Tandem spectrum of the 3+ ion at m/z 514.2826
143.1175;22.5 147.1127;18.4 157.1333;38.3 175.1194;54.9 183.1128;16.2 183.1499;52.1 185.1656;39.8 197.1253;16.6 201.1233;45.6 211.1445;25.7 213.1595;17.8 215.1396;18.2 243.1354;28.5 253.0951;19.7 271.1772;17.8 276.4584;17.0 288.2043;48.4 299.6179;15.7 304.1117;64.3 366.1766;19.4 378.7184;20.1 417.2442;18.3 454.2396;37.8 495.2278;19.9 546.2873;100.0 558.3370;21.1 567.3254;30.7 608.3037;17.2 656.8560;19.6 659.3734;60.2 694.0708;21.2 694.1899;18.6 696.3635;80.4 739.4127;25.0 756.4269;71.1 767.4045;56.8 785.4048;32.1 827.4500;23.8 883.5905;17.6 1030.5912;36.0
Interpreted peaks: [(175.1194, "y1"), (288.2043, "y2"), (417.2442, "y3"), (546.2873, "y4"), (659.3734, "y5"), (756.4269, "y6"), (378.7184, "y6^2"), (827.4500, "y7"), (656.8560, "y11^2"), (785.4048, "b7"), (271.1772, "y2-17"), (739.4127, "y6-17"), (454.2396, "b4-18"), (567.3254, "b5-18"), (696.3635, "b6-18"), (767.4045, "b7-18"), (201.1233, "a2"), (183.1499, "PL-28 internal"), (211.1445, "PL internal"), (215.1396, "LE-28 internal"), (243.1354, "LE internal")]
ID: EVSRLEAPLEELR
Probability: 99%
PTMs: none
Elemental formula: C66H113N19O23
Monoisotopic mass: 1539.8257 Da
Error: +0.2 ppm
Explained intensity: 65%
Bonds covered: 8 of 12
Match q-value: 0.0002
Precursor neutral mass: 1539.826 Da
Residues whose order the peaks leave open: E1-V2, S3-E6

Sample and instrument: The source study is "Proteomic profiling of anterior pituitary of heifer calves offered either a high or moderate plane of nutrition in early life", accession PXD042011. The sample was prepared from Bos taurus. Experimental condition: material: anterior pituitary; time: 21 weeks of age. Protease used: trypsin. Spectra from Q Exactive HF, fragmentation method HCD.